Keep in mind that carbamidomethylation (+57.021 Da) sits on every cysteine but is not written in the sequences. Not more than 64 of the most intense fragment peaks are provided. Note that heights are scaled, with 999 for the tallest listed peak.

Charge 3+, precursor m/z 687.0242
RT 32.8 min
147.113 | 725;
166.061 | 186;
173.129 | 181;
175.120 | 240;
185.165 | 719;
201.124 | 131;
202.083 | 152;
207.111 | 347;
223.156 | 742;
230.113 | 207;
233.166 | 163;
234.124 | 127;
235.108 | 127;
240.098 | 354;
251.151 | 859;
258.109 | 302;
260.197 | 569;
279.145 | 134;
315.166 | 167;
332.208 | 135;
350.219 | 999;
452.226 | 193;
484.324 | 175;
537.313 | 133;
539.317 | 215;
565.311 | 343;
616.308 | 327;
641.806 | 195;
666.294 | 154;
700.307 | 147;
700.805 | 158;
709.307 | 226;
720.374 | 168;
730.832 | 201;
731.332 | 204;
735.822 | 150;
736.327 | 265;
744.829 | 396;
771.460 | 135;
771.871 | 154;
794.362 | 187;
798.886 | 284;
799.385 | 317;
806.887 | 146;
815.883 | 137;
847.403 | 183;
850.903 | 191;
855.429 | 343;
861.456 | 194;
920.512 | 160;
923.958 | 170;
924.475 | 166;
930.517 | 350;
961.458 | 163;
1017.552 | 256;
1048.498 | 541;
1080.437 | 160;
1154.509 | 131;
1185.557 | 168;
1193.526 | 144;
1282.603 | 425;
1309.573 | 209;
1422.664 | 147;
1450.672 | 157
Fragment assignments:
mz,ion
147.113,y1
185.165,a2
260.197,y2
315.166,int. LSN
332.208,b3-H2O
350.219,b3
452.226,int. HLSN
616.308,y17+++
641.806,y12++
771.871,b14++
798.886,y15++
799.385,y15++ iso1
850.903,b16++
855.429,y16++
923.958,y17++
961.458,y9
1048.498,y10
1185.557,y11
1282.603,y12
Plausible peptides:
* VIHLSNLPHSGYSDSAVLK plus a sodium ion in place of a proton (+21.982 Da), site not determined | very likely
Taxon: Homo sapiens | Neutral mass: 2058.051 Da

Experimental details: Sample organism: Homo sapiens. Biotinylated RNA pull-downs run on SDS-PAGE, whole-lane gel slices excised; kinase reactions (PLK1, GST-HIF1a, cold ATP, 30°C 1 h) run on SDS-PAGE, GST-HIF1a bands excised; in-gel digestion, LC-MS/MS on Q Exactive. Conditions of this sample: material: in vitro kinase reaction (recombinant GST-HIF1a); treatment: kinase: PLK1 T210D (active). The proteins were cleaved with trypsin. Instrument: Q Exactive (fragmentation by HCD).